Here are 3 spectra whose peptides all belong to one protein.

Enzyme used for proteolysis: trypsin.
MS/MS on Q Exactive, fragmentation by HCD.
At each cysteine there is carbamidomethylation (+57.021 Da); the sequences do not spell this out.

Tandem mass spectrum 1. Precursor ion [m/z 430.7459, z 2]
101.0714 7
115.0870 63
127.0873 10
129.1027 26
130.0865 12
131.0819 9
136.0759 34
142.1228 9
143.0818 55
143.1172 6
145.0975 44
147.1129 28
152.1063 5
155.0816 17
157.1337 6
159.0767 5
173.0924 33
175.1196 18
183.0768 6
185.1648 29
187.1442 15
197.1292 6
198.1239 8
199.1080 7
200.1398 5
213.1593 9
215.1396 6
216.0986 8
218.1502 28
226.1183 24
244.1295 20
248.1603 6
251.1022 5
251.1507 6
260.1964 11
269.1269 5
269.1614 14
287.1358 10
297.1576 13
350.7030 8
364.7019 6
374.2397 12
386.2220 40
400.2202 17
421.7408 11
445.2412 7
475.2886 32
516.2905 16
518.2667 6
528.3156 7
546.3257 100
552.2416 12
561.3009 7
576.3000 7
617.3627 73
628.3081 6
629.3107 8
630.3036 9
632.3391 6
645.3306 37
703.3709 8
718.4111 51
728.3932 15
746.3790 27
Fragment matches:
- 147.1129: y1 +K
- 260.1964: y2 +L
- 374.2397: y3 +N
- 475.2886: y4 +T
- 546.3257: y5 +A
- 617.3627: y6 +A
- 718.4111: y7 +T
- 143.0818: b2 +AA
- 244.1295: b3 +T
- 129.1027: y1-18
- 130.0865: y1-17
- 528.3156: y5-18
- 350.7030: y7-18^2
- 386.2220: y8-18^2
- 226.1183: b3-18
- 297.1576: b4-18
- 115.0870: a2
- 421.7408: precursor-18^2
- 145.0975: internal AT-28
- 155.0816: internal AT-18
- 173.0924: internal AT
- 216.0986: internal TN
- 269.1269: internal ATN-18
- 287.1358: internal ATN
- 400.2202: internal ATNL
First choice: AATAATNLK
Estimated confidence: high

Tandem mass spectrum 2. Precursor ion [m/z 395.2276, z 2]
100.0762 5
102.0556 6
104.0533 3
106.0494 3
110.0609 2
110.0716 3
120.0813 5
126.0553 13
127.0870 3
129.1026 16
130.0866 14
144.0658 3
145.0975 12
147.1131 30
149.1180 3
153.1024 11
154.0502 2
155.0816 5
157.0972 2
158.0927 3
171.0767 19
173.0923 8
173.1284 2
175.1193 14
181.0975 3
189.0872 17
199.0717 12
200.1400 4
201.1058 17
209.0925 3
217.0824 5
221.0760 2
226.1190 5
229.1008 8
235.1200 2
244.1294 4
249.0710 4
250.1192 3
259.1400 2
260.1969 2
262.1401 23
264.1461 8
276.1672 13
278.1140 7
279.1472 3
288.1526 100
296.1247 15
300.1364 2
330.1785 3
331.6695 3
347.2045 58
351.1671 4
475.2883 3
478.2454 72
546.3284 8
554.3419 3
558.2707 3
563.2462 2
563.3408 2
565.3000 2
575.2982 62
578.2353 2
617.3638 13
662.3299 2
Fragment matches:
- 147.1131: y1 +K
- 260.1969: y2 +L
- 475.2883: y4 +TN
- 546.3284: y5 +A
- 617.3638: y6 +A
- 173.0923: b2 +AT
- 244.1294: b3 +A
- 129.1026: y1-18
- 130.0866: y1-17
- 155.0816: b2-18
- 226.1190: b3-18
- 145.0975: a2
First choice: ATAATNLK
Estimated confidence: high

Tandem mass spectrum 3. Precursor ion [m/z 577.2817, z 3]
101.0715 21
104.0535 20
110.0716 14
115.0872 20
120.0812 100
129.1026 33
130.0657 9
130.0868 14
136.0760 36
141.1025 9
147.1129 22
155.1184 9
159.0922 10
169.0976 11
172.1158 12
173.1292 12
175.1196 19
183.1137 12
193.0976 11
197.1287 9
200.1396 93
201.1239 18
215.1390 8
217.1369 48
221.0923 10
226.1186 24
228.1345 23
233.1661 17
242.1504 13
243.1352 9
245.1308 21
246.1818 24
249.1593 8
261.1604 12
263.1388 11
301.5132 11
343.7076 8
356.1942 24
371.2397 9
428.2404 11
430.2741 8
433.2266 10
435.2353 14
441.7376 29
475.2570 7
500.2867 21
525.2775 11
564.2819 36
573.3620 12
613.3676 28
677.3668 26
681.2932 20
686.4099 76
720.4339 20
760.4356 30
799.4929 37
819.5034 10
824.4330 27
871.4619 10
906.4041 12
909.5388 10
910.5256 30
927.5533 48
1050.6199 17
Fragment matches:
- 175.1196: y1 +R
- 435.2353: y3 +LM(+15.99)
- 564.2819: y4 +E
- 677.3668: y5 +I
- 824.4330: y6 +F
- 525.2775: y8^2 +PQ
- 245.1308: b2 +ML
- 681.2932: b6
- 906.4041: b8 +PQ
- 371.2397: y3-64
- 500.2867: y4-64
- 613.3676: y5-64
- 760.4356: y6-64
- 217.1369: a2
- 101.0715: imm(Q)
- 104.0535: imm(M)
- 120.0812: imm(F)
- 136.0760: imm(Y)
First choice: MLGYTDPQFIELM(+15.99)R
Estimated confidence: high

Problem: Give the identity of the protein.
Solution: Citrate synthase (CS, A0A8V1A0Y3, Gallus gallus).

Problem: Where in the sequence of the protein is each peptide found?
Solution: AATAATNLK (30-38), ATAATNLK (31-38), MLGYTDPQFIELMR (247-260).

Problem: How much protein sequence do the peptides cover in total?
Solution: Sequence coverage is 5% (23 of 511 residues).